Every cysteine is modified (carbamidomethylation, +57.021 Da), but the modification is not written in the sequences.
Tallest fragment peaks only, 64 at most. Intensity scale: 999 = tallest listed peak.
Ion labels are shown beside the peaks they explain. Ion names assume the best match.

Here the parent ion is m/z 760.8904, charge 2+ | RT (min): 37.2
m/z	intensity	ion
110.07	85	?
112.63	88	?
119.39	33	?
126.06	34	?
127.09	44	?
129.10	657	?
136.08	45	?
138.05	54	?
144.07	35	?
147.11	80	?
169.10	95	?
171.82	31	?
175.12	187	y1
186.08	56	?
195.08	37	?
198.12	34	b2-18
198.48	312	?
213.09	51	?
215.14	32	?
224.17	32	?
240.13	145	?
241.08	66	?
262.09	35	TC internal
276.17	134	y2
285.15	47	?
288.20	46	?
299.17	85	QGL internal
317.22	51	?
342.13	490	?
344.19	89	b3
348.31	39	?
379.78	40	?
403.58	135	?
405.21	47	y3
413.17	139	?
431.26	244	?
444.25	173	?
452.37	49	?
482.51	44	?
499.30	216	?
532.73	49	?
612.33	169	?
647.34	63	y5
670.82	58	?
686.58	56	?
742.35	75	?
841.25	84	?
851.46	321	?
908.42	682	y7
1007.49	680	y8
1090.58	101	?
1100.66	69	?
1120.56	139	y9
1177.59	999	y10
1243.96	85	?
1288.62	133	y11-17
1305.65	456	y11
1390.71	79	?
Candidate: SKQGLVTCLEETR - 0.99
PTMs: only the fixed ones
Elemental formula: C62H109N19O23S
Precursor error: -0.1 ppm
Intensity explained: 44%
Source protein: E1 ubiquitin-activating enzyme (A0A3Q0KRK3)
Observed mass: 1519.766 Da

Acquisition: Source species: Schistosoma mansoni. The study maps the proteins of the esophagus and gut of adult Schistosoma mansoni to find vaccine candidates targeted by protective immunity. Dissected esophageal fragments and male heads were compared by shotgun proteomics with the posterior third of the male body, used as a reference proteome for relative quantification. Sample details: material: esophageal fragment; time: adult, 45 days after mouse infection. The sample was digested using trypsin.